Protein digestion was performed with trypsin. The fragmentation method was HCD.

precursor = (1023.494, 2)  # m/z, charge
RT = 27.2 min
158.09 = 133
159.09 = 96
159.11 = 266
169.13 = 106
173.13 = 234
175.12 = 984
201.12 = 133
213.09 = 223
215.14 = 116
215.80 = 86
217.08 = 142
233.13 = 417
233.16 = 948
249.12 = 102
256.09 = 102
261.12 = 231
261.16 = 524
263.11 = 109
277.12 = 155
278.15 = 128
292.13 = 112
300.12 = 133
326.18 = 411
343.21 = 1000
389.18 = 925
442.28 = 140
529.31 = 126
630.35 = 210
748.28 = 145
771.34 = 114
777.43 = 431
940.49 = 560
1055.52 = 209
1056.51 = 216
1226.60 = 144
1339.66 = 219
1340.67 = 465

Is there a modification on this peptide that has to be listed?
None.

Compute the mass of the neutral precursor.
Take the m/z, subtract 1.00728, multiply what remains by 2, and you get 2044.973 Da.

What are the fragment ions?
158.09: y1-NH3 | 175.12: y1 | 217.08: internal SE | 233.16: a2 | 249.12: internal FT | 261.16: b2 | 277.12: internal FE | 326.18: y3-NH3 | 343.21: y3 | 442.28: y4 | 529.31: y5 | 630.35: y6 | 777.43: y7 | 940.49: y8 | 1055.52: y9 | 1056.51: y9 M+1 | 1339.66: y12

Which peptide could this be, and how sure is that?
LFETSENGLDYFTSVPAR
Estimated confidence: 99%
Other candidates: none

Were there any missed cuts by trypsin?
No site was missed.